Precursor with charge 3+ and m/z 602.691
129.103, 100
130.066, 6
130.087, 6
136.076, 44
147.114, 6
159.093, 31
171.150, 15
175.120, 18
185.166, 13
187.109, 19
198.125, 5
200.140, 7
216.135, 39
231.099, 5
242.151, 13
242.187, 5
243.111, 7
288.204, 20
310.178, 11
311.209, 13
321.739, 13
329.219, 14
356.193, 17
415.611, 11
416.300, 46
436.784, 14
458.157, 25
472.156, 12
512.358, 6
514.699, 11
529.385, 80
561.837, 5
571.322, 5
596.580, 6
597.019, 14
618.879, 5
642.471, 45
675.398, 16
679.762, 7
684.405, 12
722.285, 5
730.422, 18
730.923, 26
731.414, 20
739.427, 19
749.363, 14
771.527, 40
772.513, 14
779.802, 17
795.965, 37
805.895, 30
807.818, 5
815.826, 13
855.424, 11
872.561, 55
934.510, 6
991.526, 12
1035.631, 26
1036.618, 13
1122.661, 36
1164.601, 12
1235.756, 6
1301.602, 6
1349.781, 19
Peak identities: {"175.120": "y1 +R", "288.204": "y2 +I", "416.300": "y3 +K", "529.385": "y4 +L", "642.471": "y5 +I", "321.739": "y5^2", "872.561": "y7 +TE", "436.784": "y7^2", "1035.631": "y8 +Y", "1122.661": "y9 +S", "561.837": "y9^2", "1235.756": "y10 +L", "1349.781": "y11 +N", "675.398": "y11^2", "739.427": "y12^2 +Q", "795.965": "y13^2 +L", "216.135": "b2 +SK", "329.219": "b3 +L", "571.322": "b5 +QN", "684.405": "b6 +L", "934.510": "b8 +SY", "1164.601": "b10 +TE", "200.140": "y3-NH3^2", "512.358": "y4-NH3", "730.422": "y12-H2O^2", "730.923": "y12-NH3^2", "198.125": "b2-H2O", "311.209": "b3-H2O", "597.019": "p-NH3^3", "231.099": "int TE", "242.151": "int LQ", "242.187": "int KL", "243.111": "int QN", "356.193": "int LQN", "136.076": "Imm-Y"}
Possible identities:
#1 SKLQNLSYTEILKIR (high, 99%)
Chemical formula: C81H140N22O24; Calculated mass: 1805.0411 Da; Intensity explained: 60%; Bonds covered: 12 of 14; From protein: Engulfment and cell motility protein 1 (ELMO1, Q92556); Organism: Homo sapiens; Order not fixed by the main ion series: S1-K2, T9-E10

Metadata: Species: Homo sapiens. The sample was digested using trypsin. The peptide ions were fragmented by HCD.